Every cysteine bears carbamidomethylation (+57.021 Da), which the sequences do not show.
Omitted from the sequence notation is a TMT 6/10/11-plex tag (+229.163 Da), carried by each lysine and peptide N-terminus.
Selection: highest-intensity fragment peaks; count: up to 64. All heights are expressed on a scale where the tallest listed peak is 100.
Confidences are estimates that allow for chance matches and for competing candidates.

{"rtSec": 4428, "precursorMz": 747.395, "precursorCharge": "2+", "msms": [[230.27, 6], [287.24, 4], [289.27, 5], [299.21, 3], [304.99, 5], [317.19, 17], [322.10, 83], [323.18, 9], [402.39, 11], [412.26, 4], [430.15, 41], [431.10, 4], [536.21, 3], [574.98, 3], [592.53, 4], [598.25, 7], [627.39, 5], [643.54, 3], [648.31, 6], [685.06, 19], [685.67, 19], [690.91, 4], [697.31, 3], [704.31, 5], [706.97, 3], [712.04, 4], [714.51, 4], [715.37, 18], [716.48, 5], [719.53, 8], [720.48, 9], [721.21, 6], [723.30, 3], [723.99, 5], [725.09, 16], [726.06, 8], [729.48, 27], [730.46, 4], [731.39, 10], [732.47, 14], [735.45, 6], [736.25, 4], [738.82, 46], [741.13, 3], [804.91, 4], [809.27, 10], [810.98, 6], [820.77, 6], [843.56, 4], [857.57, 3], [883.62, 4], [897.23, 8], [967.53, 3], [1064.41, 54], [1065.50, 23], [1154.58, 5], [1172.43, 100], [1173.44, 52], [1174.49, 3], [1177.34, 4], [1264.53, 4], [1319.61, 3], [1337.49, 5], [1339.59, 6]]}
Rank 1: SLPASPSTSDFR [high]
Elemental formula: C62[13C]4H105N16[15N]O22; Bonds covered: 6 of 11; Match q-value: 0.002; From protein: Afadin- and alpha-actinin-binding protein (Ssx2ip, Q8VC66); Residues: 537-548; Protein's organism: Mus musculus; Precursor neutral mass: 1492.775 Da
Fragment annotation: 304.99 -> y2-NH3, 317.19 -> b1, 322.10 -> y2, 412.26 -> b2-H2O, 430.15 -> b2, 431.10 -> b2 iso1, 598.25 -> b4, 809.27 -> y7, 1064.41 -> y10, 1065.50 -> y10 iso1, 1154.58 -> b10-H2O, 1172.43 -> b10, 1173.44 -> b10 iso1, 1319.61 -> b11

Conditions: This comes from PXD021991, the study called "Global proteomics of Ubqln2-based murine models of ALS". The study's record names Homo sapiens and Mus musculus. Urea lysis, reduction/alkylation, methanol-chloroform precipitation, LysC/trypsin digestion, TMT10-plex labelling, basic-pH reversed-phase fractionation (12 fractions), nanoLC C18 with SPS-MS3 on an Orbitrap Fusion. Sample details: material: hippocampus; tmt channels: Ubqln2 knockout and wild type littermates mixed; method: TMT10-plex SPS-MS3, Orbitrap Fusion; fraction: 3. Cleaved with trypsin. Fragmentation was done with CID. Fragment tolerance: 0.5 m/z.